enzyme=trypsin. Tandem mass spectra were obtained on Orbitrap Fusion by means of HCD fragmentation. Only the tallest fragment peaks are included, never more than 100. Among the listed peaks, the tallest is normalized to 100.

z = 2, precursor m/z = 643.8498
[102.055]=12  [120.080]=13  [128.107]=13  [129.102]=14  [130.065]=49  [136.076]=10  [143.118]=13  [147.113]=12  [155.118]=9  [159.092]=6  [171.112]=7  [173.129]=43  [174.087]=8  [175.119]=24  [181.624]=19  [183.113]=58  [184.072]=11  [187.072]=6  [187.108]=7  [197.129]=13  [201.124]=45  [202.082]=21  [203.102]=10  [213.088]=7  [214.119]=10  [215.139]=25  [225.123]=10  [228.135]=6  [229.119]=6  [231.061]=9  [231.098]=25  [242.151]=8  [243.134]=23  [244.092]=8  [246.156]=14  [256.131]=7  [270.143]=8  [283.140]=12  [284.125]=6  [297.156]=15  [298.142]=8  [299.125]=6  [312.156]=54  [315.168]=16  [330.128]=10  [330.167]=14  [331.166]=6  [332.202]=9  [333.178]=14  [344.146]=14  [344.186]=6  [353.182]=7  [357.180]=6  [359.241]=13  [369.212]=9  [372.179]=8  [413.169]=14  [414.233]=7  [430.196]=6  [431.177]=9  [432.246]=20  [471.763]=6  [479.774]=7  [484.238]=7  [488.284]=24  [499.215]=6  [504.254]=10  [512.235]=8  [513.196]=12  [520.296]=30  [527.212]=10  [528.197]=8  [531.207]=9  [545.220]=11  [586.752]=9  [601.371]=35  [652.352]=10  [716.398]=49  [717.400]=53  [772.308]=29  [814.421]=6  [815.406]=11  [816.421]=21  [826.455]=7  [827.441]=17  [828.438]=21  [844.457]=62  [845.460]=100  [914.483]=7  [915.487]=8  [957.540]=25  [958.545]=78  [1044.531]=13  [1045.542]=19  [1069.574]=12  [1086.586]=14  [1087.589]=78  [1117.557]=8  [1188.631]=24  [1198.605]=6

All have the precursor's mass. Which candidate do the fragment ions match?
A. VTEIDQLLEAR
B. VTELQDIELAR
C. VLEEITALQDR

Best fit: B
Counting the matched b and y ions gives 9 for A, 11 for B and 1 for C.

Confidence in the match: high
Marked peaks: 102.06 -> imm(E), 173.13 -> a2, 175.12 -> y1, 183.11 -> b2-H2O, 201.12 -> b2, 246.16 -> y2, 312.16 -> b3-H2O, 330.17 -> b3, 357.18 -> int LQD, 359.24 -> y3, 488.28 -> y4, 601.37 -> y5, 716.40 -> y6, 826.46 -> y7-H2O, 827.44 -> y7-NH3, 844.46 -> y7, 957.54 -> y8, 1069.57 -> y9-NH3, 1086.59 -> y9